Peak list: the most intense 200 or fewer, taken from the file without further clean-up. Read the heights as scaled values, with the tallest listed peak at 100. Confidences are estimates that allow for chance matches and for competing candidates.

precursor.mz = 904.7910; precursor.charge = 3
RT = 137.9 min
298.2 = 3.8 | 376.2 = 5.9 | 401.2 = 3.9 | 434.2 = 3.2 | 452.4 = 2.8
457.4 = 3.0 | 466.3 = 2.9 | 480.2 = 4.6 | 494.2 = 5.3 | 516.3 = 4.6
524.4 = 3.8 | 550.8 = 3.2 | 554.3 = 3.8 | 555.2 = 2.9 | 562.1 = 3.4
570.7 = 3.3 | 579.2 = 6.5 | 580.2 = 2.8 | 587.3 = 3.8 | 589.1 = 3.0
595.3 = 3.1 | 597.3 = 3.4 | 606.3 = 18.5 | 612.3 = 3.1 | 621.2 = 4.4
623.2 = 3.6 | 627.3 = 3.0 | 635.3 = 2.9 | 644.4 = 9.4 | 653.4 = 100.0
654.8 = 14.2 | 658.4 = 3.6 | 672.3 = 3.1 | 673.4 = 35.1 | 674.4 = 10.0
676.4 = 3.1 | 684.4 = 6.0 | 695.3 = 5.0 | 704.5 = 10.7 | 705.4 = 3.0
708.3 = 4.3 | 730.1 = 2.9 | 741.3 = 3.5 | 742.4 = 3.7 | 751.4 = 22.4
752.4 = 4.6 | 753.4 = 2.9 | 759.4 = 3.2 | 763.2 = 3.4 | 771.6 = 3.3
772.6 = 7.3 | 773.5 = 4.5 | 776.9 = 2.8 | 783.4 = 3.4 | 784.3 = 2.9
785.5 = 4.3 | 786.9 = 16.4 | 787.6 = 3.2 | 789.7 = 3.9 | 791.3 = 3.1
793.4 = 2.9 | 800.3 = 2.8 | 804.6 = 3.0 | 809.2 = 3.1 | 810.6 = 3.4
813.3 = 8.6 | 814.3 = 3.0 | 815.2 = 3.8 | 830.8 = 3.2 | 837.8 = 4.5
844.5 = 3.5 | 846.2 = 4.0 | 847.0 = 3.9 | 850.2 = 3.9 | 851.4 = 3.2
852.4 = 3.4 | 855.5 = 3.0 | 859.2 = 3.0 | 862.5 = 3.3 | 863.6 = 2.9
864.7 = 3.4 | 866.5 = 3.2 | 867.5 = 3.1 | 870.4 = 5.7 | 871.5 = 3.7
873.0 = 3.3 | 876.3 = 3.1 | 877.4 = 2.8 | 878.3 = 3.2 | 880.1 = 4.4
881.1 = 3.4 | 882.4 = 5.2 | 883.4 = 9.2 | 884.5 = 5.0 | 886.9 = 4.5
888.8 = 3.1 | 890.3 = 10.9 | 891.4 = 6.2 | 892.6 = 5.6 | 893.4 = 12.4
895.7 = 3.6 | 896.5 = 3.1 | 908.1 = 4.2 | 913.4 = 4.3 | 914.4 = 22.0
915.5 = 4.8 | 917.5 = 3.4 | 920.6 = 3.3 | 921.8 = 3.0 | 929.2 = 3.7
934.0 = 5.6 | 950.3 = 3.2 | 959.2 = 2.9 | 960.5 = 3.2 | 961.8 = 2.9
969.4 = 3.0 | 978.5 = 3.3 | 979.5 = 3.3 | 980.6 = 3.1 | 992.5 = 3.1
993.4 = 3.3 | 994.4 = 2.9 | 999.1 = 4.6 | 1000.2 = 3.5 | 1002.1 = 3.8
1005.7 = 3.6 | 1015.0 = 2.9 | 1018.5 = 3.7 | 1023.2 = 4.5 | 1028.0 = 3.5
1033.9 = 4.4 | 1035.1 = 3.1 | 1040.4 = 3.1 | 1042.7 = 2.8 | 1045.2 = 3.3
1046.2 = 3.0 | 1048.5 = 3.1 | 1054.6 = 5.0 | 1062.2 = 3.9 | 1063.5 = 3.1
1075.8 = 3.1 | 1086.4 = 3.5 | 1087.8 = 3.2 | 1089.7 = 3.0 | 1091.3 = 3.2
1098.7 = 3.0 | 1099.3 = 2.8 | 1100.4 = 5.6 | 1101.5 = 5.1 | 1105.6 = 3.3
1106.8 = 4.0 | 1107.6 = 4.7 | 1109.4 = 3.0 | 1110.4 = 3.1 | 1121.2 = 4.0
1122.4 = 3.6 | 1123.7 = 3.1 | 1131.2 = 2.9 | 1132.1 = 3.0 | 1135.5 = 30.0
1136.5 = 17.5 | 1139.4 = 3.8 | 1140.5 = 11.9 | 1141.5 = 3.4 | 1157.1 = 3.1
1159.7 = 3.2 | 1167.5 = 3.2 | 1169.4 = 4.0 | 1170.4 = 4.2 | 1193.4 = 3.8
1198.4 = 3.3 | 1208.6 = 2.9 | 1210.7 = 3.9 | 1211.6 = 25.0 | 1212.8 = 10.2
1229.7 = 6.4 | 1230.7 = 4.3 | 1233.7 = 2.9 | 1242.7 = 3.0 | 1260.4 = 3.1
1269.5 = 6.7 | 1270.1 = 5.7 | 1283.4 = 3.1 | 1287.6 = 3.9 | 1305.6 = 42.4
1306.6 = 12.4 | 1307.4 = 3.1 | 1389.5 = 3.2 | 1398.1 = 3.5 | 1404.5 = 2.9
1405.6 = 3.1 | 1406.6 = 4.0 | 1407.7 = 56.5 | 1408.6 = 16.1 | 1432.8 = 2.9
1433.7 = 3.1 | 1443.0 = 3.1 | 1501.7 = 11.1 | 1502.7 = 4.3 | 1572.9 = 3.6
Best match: [TMT6plex]-DPLEETPEAPVPTNM[Oxidation]STAADLLR
Probability: 99%
Competing matches: n/a
Calculated monoisotopic mass: 2711.3527 Da; Bonds covered: 13 of 22; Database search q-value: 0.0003; Measured neutral mass: 2711.351 Da; Order not shown by the fragments: D1-E5, P7-E8, N14-S16, L21-R23
Assignments: 653.4 is y12(2+), 1407.7 is b11, 1305.6 is y12, 1211.6 is b9, 751.4 is y14(2+), 914.4 is b6, 606.3 is b9(2+), 786.9 is y15(2+), 1408.6 is b11+i, 654.8 is b10(2+), 1306.6 is y12+i, 1140.5 is b8, 1501.7 is y14, 704.5 is b11(2+), 1212.8 is b9+i, 644.4 is y12-18(2+), 813.3 is b5, 915.5 is b6+i, 1107.6 is y10, 516.3 is y4, 1502.7 is y14+i, 401.2 is y3, 587.3 is y5, 658.4 is y6, 1141.5 is b8+i, 759.4 is y7, 814.3 is b5+i, 1208.6 is y11

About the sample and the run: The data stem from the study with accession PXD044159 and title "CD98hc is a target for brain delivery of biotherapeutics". In terms of species, the sample is from Homo sapiens. Cleavage enzyme: trypsin. MS instrument: Orbitrap Fusion | fragmentation: CID. The fragment scans are low resolution (about ±0.5 m/z).